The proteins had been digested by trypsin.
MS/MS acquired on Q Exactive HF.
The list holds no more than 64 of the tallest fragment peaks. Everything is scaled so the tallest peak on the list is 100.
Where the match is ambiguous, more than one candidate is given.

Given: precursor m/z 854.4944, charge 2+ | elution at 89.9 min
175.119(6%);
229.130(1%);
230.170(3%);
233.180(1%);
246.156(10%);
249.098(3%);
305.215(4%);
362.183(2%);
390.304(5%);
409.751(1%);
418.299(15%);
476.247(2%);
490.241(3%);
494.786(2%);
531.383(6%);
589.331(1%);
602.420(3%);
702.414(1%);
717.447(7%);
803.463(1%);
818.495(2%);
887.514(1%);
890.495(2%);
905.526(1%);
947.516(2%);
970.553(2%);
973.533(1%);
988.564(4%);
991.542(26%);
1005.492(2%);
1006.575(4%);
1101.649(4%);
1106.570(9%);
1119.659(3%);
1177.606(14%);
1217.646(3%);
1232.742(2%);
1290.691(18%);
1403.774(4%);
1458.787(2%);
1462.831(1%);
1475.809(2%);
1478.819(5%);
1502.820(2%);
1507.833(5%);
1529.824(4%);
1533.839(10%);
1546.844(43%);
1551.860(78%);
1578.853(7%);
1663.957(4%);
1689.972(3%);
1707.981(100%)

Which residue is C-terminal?
Arginine, written R.

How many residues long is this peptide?
13 residues in total.

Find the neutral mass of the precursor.
The expression (m/z − 1.00728) × 2 evaluates to 1706.974 Da.

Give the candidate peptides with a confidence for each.
(+304.21)-LIADTSTIITEAR
Confidence: firm, 99%
Close rivals: nothing close

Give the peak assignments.
1707.981 = prec | 991.542 = y9 | 1290.691 = y12 | 418.299 = b1 | 1177.606 = y11 | 246.156 = y2 | 1106.570 = y10 | 717.447 = b4 | 175.119 = y1 | 531.383 = b2 | 390.304 = a1 | 1006.575 = b7 | 988.564 = b7-H2O | 305.215 = cleaved tag | 1101.649 = b8-H2O | 602.420 = b3 | 1119.659 = b8 | 890.495 = y8 | 1232.742 = b9 | 476.247 = y4 | 818.495 = b5 | 589.331 = y5 | 887.514 = b6-H2O | 905.526 = b6 | 803.463 = y7 | 229.130 = y2-NH3 | 1462.831 = b11 | 973.533 = y9-H2O | 702.414 = y6

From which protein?
MTCL family member 3 (Mtcl3, A0ABK0L8H3), residues 829 to 841.